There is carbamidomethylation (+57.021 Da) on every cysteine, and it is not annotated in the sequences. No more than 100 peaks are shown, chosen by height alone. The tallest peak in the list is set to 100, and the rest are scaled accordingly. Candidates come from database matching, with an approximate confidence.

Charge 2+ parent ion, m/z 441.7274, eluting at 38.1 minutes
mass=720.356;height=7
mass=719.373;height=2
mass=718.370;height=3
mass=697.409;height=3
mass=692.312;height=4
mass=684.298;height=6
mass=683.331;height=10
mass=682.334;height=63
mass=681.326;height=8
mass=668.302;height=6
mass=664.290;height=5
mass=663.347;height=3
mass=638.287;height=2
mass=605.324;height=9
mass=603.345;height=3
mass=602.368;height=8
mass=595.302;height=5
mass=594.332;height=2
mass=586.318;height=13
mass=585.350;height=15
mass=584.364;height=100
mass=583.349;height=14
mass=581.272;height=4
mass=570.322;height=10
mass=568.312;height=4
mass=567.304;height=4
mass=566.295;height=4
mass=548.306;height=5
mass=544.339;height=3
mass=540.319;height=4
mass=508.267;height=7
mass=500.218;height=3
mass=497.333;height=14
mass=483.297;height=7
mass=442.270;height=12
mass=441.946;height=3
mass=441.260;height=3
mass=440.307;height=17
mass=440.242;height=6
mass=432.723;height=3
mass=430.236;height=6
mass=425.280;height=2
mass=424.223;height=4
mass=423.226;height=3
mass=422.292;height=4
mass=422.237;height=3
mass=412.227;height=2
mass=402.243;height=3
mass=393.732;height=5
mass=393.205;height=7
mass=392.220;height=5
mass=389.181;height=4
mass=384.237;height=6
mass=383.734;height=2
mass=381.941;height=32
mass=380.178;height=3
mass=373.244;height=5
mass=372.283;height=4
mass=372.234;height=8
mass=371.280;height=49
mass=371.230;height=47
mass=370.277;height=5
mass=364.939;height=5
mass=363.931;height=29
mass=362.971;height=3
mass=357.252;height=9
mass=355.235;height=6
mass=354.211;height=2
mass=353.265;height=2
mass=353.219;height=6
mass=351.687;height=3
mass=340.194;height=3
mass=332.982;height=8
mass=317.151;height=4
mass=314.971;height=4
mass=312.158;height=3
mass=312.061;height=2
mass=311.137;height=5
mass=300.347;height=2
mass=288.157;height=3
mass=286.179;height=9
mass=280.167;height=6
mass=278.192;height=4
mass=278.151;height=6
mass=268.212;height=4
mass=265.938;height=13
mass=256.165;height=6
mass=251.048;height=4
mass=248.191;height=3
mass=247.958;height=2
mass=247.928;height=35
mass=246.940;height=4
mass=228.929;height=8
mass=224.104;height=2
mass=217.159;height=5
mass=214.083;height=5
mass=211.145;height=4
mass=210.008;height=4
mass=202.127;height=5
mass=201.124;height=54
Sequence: SLSMDAPR[Label:13C(6)], strong, 90%
PTMs: a heavy SILAC label on R8
Calculated monoisotopic mass: 881.4372 Da
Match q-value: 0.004
From protein: Gamma-sarcoglycan (SGCG, Q13326)
Order taken from the database: S1-L2, M4-A6, P7-R8
Fragment annotation: 278.192 y_2, 595.302 y_5, 682.334 y_6, 201.124 b_2, 288.157 b_3, 684.298 b_7-H2O, 432.723 precursor-H2O^2, 202.127 b_2+i, 683.331 y_6+i

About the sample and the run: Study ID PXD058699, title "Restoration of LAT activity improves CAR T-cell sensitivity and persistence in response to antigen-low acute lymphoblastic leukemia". The biological material was derived from Homo sapiens. Experimental condition: strain: Jurkat (CD22BBz CAR clone) co-incubated with NALM6; material: cells; time: 15 min co-incubation; extract: phosphopeptides (TiO2 and Fe-NTA enrichment); fraction: high pH fraction 11. Enzyme used for proteolysis: trypsin. Instrument and fragmentation method: Q Exactive HF-X, HCD.